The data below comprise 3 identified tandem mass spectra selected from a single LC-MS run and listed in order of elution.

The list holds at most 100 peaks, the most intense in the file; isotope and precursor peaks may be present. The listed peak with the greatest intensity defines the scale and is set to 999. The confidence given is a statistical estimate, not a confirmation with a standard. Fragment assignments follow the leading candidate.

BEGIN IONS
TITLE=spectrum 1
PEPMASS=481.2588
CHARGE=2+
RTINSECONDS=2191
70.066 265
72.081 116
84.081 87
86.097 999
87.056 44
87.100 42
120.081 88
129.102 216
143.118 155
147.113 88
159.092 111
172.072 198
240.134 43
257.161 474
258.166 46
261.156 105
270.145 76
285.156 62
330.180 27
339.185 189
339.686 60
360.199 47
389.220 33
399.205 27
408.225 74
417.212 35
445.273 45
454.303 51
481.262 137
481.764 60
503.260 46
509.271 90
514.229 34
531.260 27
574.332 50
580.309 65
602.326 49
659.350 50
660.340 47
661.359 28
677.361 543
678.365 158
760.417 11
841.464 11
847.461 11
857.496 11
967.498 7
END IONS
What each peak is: imm. L/I (86.097), y6 (677.361), a4 (257.161), imm. P (70.066), y1-18 (129.102), b3 (172.072), y6(2+) (339.185), y6+i (678.365), precursor(2+) (481.262), y2 (261.156), y4 (509.271), y1 (147.113), imm. F (120.081), imm. K-17 (84.081), internal PAT (270.145), y3 (408.225), y5 (580.309), b4 (285.156), y6(2+)+i (339.686), precursor(2+)+i (481.764), y6-18 (659.350), y6-17 (660.340), a4+i (258.166), a2 (87.056), imm. L/I+i (87.100), internal PATF (417.212), y6-18(2+) (330.180), y8 (847.461)
Matches:
1. GGGLPATFNK 0.99
Modifications: none
Error: +0.2 ppm
Species: Mus musculus

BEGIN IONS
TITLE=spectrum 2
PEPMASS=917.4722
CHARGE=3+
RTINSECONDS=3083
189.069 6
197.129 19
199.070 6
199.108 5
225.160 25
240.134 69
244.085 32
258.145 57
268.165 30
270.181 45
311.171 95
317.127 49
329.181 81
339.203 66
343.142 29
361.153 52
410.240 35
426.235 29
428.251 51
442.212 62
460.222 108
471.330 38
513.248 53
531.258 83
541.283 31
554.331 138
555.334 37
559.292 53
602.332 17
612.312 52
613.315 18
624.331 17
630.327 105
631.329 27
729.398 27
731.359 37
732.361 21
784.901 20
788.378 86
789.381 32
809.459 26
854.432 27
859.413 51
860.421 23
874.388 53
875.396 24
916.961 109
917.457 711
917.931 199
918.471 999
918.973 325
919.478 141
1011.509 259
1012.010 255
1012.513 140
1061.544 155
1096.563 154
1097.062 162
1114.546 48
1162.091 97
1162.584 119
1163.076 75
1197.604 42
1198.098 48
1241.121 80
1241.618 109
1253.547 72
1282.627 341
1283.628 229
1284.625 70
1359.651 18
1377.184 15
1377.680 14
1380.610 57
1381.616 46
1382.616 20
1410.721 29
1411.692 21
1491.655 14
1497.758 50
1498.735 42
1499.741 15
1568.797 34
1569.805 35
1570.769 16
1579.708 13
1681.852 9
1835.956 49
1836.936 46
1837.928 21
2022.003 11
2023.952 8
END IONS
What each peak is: y13 (1282.627), y21(2+) (1011.509), y21(2+)+i (1012.010), y13+i (1283.628), y23(2+)+i (1097.062), y23(2+) (1096.563), y21(2+)+2i (1012.513), internal PGLASK (554.331), y24(2+)+i (1162.584), y26(2+)+i (1241.618), b7 (630.327), y24(2+) (1162.091), y7 (788.378), internal AVSA (329.181), y26(2+) (1241.121), y24(2+)+2i (1163.076), y13+2i (1284.625), internal PAA (240.134), b4-18 (339.203), y2-18 (258.145), b6 (559.292), internal SAMA (361.153), b7-18 (612.312), b5 (428.251), y8 (859.413), y15 (1497.758), y19 (1835.956), y11 (1114.546), y25(2+)+i (1198.098), b3 (270.181), y25(2+) (1197.604), internal PGLASK+i (555.334), y6 (731.359), y16+i (1569.805), b5-18 (410.240), y16 (1568.797), y7+i (789.381), b6-18 (541.283), internal PGL (268.165), internal PGLAS (426.235), y14 (1410.721), b7+i (631.329), b8 (729.398), y8+i (860.421), y6+i (732.361), y16(2+) (784.901), b7-18+i (613.315), a7 (602.332), y21 (2022.003), internal PT (199.108)
Matches:
1. VAVSAMAVGEPGLASKPASPAAGPTQEEK 0.99
Modifications: none
Error: -0.3 ppm
Species: Mus musculus

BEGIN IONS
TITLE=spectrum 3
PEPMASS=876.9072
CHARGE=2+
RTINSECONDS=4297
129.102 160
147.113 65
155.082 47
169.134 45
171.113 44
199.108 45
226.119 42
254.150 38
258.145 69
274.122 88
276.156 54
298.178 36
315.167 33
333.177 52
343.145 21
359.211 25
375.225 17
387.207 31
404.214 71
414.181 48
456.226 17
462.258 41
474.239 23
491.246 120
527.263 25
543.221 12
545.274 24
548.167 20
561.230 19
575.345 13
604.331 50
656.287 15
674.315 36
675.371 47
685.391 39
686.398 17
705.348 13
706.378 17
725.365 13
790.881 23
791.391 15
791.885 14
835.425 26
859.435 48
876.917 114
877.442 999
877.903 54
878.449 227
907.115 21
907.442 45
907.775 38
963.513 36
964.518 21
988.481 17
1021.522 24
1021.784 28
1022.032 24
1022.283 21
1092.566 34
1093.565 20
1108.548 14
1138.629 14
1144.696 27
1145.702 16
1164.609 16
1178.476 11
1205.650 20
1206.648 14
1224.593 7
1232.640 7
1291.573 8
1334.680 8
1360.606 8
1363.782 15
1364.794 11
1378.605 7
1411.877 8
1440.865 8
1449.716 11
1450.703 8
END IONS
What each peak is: y1-18 (129.102), y2-18 (258.145), y1 (147.113), y2 (276.156), y4 (462.258), y8 (963.513), y9 (1092.566), y7 (835.425), y13(2+) (790.881), y8+i (964.518), y9+i (1093.565), y10 (1205.650), b5 (548.167), y3 (375.225), y6 (706.378), y10+i (1206.648), y5 (575.345), y12(2+) (725.365), b10 (1178.476), y12 (1449.716), b11 (1291.573), y11 (1334.680), b12 (1378.605)
Matches:
1. GDMDELEKEMLSVEK 0.99
Modifications: none
Error: +2.3 ppm
Species: Mus musculus

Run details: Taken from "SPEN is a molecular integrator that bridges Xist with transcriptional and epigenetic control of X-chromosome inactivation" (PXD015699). The sample comes from Mus musculus. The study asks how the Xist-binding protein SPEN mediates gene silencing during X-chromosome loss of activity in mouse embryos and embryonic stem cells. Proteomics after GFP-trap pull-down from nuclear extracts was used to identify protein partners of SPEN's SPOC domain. Experimental condition: material: nuclear extract; extract: GFP-trap immunoprecipitate. Proteins were digested with trypsin. Spectra were acquired by HCD fragmentation; the instrument was Q Exactive HF-X.